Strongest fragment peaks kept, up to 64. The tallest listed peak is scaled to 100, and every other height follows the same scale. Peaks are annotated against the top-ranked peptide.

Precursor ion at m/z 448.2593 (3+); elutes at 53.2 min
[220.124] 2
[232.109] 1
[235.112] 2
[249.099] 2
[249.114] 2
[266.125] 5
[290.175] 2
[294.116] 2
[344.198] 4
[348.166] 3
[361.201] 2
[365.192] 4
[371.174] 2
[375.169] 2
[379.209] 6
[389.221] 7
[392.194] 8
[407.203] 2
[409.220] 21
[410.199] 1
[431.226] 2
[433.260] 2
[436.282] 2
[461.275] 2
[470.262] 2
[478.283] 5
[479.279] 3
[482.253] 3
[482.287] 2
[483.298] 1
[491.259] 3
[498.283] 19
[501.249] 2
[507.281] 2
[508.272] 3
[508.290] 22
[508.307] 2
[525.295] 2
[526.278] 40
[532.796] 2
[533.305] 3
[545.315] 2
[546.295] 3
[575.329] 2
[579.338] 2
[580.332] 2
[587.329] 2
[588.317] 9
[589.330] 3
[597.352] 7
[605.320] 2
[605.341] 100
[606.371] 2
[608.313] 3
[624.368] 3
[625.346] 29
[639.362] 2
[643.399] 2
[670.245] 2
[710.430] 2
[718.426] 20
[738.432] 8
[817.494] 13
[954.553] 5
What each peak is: 266.125 [internal QH]; 344.198 [internal PVF]; 365.192 [internal QHV]; 379.209 [internal IQH]; 389.221 [b3+]; 392.194 [y3-NH3+]; 409.220 [y3+]; 431.226 [internal PVFS]; 491.259 [y4-NH3+]; 498.283 [a4+]; 508.272 [b4-H2O+]; 508.290 [y4+]; 526.278 [b4+]; 532.796 [b9-NH3++]; 587.329 [y5-H2O+]; 588.317 [y5-NH3+]; 597.352 [a5+]; 605.341 [y5+]; 625.346 [b5+]; 718.426 [y6+]; 738.432 [b6+]; 817.494 [y7+]; 954.553 [y8+]
Top hit: FIQHVIPVFSR
How sure: secure, 99%
Calculated mass: 1341.7557 Da
Precursor error: +0.2 ppm
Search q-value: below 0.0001
Precursor neutral mass: 1341.756 Da

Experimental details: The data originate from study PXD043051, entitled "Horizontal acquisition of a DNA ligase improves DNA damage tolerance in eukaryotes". Source organism: Adineta vaga. Sample conditions: material: whole animal soluble protein extract. Peptides were produced with trypsin as the protease. The experiment used timsTOF Pro as its mass spectrometer.